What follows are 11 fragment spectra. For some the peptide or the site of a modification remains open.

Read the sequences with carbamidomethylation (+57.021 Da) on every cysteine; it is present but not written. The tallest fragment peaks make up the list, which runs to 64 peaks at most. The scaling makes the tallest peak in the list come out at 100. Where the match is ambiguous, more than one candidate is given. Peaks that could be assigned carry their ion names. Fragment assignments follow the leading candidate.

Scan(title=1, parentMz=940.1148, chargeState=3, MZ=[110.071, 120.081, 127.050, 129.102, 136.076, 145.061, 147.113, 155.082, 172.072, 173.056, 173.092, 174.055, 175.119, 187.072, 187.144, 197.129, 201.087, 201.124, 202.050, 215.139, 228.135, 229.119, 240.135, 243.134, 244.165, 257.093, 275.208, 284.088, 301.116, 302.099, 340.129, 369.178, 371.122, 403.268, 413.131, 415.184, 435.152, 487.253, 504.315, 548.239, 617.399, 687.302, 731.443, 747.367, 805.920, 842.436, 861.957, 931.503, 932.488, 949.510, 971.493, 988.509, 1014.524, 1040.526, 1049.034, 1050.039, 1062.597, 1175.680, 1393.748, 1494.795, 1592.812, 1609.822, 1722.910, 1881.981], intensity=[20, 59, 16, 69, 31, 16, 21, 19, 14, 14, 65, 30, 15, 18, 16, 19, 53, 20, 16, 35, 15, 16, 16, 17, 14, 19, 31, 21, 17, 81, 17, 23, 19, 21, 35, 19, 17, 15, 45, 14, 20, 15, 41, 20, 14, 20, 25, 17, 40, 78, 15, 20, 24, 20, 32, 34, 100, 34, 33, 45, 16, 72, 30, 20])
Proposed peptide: not identified

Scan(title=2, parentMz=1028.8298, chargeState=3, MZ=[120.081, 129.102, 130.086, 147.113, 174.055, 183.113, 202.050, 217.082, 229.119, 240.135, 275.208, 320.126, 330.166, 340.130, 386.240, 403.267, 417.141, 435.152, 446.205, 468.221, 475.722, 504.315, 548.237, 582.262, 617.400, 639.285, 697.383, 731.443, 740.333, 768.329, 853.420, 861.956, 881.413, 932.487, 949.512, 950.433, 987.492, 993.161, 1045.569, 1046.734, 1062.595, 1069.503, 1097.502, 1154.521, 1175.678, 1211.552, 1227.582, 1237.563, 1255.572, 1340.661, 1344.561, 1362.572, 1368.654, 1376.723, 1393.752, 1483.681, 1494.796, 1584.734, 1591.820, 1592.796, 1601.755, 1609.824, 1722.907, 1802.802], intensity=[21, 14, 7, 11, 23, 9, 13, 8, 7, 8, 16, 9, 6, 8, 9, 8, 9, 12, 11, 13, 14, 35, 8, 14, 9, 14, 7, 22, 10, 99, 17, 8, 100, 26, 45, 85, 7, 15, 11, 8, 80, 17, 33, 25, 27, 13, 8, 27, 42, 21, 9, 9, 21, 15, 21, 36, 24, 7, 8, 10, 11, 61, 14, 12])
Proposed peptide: none found

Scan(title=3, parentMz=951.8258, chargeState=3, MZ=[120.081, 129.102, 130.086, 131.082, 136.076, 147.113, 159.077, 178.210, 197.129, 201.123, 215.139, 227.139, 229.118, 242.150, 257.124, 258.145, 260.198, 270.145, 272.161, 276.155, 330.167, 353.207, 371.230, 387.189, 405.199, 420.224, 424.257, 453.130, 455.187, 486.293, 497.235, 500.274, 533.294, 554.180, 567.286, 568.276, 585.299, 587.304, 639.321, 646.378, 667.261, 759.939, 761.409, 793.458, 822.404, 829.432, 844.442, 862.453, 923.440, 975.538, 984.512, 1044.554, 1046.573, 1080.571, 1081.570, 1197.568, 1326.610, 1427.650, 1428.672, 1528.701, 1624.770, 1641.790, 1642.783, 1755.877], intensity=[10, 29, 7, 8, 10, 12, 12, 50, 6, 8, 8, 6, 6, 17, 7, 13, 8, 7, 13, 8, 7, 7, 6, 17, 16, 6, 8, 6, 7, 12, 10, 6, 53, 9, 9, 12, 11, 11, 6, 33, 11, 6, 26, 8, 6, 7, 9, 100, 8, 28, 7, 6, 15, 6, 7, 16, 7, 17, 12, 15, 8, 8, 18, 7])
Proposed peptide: none found

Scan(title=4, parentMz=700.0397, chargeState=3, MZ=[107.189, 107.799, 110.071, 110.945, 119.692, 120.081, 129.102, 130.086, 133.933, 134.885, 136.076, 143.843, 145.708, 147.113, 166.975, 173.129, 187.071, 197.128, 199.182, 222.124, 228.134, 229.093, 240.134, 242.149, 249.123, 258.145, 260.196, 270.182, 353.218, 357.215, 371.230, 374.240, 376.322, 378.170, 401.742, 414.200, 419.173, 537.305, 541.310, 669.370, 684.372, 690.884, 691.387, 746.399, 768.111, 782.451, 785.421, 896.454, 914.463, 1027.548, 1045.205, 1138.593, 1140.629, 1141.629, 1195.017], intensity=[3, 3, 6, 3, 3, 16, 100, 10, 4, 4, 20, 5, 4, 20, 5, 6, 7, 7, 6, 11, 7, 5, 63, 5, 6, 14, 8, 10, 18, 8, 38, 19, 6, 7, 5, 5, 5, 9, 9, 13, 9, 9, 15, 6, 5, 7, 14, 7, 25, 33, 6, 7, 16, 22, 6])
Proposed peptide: no reliable match

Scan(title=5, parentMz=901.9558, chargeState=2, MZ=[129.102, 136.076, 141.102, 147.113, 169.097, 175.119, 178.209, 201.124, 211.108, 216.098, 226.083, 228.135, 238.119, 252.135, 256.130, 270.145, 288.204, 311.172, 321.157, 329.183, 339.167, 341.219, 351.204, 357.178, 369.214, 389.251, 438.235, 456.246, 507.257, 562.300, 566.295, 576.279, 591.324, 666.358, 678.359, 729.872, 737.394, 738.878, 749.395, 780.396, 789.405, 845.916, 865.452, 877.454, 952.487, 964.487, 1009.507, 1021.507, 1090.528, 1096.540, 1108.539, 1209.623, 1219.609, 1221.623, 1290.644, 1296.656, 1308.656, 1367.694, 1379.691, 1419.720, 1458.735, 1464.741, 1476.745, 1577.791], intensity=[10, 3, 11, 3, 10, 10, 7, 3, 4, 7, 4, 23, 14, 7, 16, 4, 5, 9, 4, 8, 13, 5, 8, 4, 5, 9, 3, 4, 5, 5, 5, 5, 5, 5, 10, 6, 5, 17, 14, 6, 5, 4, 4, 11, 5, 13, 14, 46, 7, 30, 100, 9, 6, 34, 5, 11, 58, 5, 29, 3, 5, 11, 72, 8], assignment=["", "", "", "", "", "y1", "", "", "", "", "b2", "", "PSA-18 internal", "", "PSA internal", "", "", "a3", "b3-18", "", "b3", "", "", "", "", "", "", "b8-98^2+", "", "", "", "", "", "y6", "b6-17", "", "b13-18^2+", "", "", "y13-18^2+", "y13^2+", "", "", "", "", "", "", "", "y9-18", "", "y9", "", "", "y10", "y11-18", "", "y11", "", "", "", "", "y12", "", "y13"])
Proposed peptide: (pyro)-QNLRSLS(ph)FKPSAVHR [0.75]; else (pyro)-QNLRSLSFKPS(ph)AVHR [0.20]
Positional isomers that this scan does not fully resolve.

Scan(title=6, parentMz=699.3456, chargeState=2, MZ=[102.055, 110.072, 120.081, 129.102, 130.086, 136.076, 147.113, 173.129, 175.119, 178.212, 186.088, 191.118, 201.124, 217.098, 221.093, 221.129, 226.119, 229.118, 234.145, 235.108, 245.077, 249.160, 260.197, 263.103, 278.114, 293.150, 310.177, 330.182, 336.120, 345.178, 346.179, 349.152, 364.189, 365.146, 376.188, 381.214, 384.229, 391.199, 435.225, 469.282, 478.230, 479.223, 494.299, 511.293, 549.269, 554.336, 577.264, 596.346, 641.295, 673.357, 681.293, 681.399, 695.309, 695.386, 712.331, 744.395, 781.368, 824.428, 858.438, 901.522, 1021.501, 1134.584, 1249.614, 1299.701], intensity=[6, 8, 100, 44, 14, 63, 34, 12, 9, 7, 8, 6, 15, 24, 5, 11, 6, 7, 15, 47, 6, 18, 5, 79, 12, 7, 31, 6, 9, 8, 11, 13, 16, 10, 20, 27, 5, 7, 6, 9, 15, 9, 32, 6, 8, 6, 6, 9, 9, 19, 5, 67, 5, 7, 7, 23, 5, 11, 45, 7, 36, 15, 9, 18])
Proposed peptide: unassigned

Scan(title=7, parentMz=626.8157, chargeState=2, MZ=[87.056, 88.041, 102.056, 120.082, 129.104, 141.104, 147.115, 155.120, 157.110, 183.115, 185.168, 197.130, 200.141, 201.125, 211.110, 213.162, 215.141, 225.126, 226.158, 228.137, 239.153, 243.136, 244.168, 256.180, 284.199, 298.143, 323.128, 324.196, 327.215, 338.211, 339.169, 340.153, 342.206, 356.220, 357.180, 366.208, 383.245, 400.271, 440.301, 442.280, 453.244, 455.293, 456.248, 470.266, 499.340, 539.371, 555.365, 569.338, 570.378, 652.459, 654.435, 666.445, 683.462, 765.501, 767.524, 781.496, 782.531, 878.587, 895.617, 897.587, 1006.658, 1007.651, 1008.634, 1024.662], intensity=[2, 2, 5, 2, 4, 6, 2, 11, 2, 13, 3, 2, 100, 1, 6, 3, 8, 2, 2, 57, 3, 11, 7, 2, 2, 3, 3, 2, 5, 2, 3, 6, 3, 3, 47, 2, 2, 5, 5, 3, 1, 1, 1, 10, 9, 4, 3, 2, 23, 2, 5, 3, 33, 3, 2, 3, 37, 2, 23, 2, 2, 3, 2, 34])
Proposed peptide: unknown

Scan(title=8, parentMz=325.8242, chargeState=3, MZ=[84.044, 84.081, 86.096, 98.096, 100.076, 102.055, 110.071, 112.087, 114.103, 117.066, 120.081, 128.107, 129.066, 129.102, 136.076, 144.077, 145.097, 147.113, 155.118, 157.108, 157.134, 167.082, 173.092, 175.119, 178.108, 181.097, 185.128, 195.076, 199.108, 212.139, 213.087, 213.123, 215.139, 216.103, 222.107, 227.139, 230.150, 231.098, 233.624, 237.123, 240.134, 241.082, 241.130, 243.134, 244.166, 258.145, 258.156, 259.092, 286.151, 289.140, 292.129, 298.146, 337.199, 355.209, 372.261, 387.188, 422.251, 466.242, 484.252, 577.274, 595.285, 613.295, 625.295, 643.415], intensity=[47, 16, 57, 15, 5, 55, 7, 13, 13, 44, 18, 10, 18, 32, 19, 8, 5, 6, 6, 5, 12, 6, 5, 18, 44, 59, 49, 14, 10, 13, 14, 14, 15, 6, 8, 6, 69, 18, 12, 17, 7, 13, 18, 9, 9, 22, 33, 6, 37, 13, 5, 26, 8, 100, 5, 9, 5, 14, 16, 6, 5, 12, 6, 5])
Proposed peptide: none found

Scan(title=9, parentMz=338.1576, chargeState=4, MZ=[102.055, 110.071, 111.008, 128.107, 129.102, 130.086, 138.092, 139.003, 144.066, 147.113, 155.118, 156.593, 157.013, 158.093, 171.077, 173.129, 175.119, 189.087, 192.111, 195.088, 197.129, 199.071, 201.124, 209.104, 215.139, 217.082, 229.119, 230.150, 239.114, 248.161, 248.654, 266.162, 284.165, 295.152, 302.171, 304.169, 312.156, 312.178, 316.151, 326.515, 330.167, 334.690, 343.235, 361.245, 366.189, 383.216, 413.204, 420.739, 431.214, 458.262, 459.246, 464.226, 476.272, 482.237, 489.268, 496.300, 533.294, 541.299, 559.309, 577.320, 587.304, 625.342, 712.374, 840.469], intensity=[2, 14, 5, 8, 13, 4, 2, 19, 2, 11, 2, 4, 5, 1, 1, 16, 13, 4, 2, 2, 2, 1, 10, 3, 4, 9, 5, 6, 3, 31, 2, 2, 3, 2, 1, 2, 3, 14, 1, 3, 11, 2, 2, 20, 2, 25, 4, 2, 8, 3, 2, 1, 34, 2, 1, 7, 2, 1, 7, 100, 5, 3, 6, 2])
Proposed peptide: not identified

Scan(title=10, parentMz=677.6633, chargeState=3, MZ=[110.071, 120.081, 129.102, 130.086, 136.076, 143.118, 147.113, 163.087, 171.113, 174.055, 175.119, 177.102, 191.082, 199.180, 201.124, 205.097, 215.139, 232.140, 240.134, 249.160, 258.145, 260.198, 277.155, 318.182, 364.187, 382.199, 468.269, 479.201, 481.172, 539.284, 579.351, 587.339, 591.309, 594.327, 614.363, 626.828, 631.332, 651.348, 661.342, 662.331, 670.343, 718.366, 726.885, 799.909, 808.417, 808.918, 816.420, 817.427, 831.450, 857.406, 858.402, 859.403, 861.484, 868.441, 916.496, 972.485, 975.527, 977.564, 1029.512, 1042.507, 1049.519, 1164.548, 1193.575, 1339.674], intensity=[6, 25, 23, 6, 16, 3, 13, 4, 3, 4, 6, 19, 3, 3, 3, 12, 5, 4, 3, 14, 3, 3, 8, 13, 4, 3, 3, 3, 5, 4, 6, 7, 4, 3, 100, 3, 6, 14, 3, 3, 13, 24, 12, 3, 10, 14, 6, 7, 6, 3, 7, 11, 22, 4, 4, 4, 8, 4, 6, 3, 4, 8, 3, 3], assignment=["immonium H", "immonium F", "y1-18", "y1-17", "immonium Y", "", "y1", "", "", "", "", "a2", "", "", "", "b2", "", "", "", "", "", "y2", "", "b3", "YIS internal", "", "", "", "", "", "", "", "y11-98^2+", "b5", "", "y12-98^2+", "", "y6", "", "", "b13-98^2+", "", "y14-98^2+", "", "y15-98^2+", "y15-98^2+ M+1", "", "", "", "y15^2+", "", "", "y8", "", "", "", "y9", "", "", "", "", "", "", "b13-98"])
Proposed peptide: GFIYISAS(ph)HNPIGYNGIK [0.95]
Intensity explained: 45% | Bonds covered: 8 of 17

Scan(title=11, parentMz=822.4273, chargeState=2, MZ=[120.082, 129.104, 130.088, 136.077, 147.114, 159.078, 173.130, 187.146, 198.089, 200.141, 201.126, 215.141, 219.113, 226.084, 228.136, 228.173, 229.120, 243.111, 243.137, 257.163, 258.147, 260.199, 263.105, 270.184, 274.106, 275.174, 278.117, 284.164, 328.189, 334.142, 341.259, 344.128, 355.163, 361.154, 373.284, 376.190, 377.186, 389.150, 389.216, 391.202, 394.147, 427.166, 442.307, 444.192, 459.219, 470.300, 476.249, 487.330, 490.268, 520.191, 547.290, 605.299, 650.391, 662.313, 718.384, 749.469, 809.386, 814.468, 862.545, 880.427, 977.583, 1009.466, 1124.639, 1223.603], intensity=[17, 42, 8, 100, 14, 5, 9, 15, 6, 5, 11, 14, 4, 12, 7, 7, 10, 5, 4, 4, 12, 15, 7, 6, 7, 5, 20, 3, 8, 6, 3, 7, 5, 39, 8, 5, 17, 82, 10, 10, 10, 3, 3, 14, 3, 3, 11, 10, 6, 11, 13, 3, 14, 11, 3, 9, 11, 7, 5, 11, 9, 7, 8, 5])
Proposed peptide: no reliable match

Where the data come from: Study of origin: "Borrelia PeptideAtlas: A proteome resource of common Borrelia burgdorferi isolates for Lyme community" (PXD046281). Taxonomy: Borreliella burgdorferi. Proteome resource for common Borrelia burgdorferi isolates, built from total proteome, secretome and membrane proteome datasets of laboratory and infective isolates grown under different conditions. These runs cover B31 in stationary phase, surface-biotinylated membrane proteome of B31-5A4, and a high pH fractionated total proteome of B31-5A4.